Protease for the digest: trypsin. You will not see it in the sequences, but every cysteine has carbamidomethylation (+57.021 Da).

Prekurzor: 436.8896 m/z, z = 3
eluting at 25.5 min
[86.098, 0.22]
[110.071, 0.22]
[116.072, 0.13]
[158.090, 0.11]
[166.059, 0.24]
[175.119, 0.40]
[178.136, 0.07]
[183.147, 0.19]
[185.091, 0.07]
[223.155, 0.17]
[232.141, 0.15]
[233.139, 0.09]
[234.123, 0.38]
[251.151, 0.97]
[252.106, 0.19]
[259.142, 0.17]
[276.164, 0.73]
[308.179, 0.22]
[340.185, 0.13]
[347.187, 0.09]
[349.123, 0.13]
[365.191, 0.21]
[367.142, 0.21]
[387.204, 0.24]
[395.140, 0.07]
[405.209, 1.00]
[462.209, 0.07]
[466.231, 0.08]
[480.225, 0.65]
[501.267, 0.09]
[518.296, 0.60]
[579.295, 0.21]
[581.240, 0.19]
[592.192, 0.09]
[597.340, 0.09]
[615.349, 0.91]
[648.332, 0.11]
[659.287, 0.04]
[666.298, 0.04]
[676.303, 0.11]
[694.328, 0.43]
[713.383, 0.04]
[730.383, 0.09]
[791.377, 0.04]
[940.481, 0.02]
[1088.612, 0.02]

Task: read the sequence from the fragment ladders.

Precursor m/z 436.8896 at 3+ works out to 1307.647 Da neutral mass.

y series, read from the C-terminus, starting from water plus a proton (19.018):
y1 175.119: +156.101 = R
y2 276.164: +101.045 = T
y3 405.209: +129.045 = E
y4 518.296: +113.087 = L/I
y5 615.349: +97.053 = P
y6 730.383: +115.034 = D
The gap from the last y ion to the whole peptide (MH+) is 578.27, which corresponds to an unresolved gap

b series from the N-terminal end, starting value H+ (1.007):
b2 251.151: +250.144 = a gap that fits H + L/I (order open)
b3 365.191: +114.040 = N
b4 480.225: +115.034 = D
b5 579.295: +99.070 = V
b6 694.328: +115.033 = D
b7 791.377: +97.049 = P

What the steps support is {250.144}NDVDPLETR; they leave the rest open. Any L could be I.

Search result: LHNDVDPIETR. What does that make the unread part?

Gap 250.144 -> LH (250.143)
Calculated mass 1307.647 Da; observed 1307.647 Da.

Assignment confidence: 0.99
Assignments: 86.10 imm(L/I); 110.07 imm(H); 158.09 y1-NH3; 175.12 y1; 223.16 a2; 233.14 b2-H2O; 251.15 b2; 252.11 internal HN; 259.14 y2-NH3; 276.16 y2; 308.18 y5^2+; 340.19 internal PIE; 347.19 b3-H2O; 365.19 b3; 367.14 internal HND; 387.20 y3-H2O; 405.21 y3; 462.21 b4-H2O; 480.23 b4; 501.27 y4-NH3; 518.30 y4; 579.30 b5; 597.34 y5-H2O; 615.35 y5; 676.30 b6-H2O; 694.33 b6; 730.38 y6; 791.38 b7